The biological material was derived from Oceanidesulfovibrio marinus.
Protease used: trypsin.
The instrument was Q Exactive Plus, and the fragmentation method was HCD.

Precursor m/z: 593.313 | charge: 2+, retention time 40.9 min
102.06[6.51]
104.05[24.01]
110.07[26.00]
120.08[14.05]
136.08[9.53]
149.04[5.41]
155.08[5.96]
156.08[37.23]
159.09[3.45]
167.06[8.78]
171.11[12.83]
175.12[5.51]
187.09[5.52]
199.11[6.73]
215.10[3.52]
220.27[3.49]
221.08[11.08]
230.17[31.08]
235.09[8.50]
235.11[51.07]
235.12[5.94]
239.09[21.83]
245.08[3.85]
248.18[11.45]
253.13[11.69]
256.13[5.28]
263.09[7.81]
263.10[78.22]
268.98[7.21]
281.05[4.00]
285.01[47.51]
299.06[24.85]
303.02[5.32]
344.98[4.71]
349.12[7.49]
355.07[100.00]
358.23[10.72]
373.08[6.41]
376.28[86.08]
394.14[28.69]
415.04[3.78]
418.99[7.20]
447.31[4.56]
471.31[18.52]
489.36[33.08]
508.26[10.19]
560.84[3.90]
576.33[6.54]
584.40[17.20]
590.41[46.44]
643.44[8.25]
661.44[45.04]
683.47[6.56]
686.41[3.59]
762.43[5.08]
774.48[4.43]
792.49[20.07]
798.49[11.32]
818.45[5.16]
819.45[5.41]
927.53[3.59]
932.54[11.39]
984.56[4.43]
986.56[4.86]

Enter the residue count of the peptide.
Its length is 8 residues.

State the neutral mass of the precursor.
Using (m/z − 1.00728) × 2, the mass is 1184.611 Da.

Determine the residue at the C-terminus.
Lysine, K.

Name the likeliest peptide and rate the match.
DFMMATLK[TMT6plex] (99%)

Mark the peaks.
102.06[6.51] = unknown
104.05[24.01] = immonium M
110.07[26.00] = unknown
120.08[14.05] = immonium F
136.08[9.53] = unknown
149.04[5.41] = unknown
155.08[5.96] = unknown
156.08[37.23] = unknown
159.09[3.45] = unknown
167.06[8.78] = unknown
171.11[12.83] = unknown
175.12[5.51] = unknown
187.09[5.52] = unknown
199.11[6.73] = unknown
215.10[3.52] = unknown
220.27[3.49] = unknown
221.08[11.08] = unknown
230.17[31.08] = intact tag
235.09[8.50] = int MM-CO
235.11[51.07] = a2
235.12[5.94] = unknown
239.09[21.83] = unknown
245.08[3.85] = unknown
248.18[11.45] = unknown
253.13[11.69] = unknown
256.13[5.28] = unknown
263.09[7.81] = int MM
263.10[78.22] = b2
268.98[7.21] = unknown
281.05[4.00] = unknown
285.01[47.51] = unknown
299.06[24.85] = unknown
303.02[5.32] = unknown
344.98[4.71] = unknown
349.12[7.49] = unknown
355.07[100.00] = unknown
358.23[10.72] = unknown
373.08[6.41] = unknown
376.28[86.08] = y1
394.14[28.69] = b3
415.04[3.78] = unknown
418.99[7.20] = unknown
447.31[4.56] = unknown
471.31[18.52] = unknown
489.36[33.08] = y2
508.26[10.19] = unknown
560.84[3.90] = unknown
576.33[6.54] = unknown
584.40[17.20] = unknown
590.41[46.44] = y3
643.44[8.25] = y4-H2O
661.44[45.04] = y4
683.47[6.56] = unknown
686.41[3.59] = unknown
762.43[5.08] = unknown
774.48[4.43] = y5-H2O
792.49[20.07] = y5
798.49[11.32] = unknown
818.45[5.16] = unknown
819.45[5.41] = unknown
927.53[3.59] = unknown
932.54[11.39] = unknown
984.56[4.43] = unknown
986.56[4.86] = unknown

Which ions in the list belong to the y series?
y1, y2, y3, y4 and y5.

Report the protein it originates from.
ABC transporter substrate-binding protein (DQK91_15525, A0A6P1ZGX9), residues 178 to 185.

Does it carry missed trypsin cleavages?
Count: 0.

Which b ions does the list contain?
b2 and b3.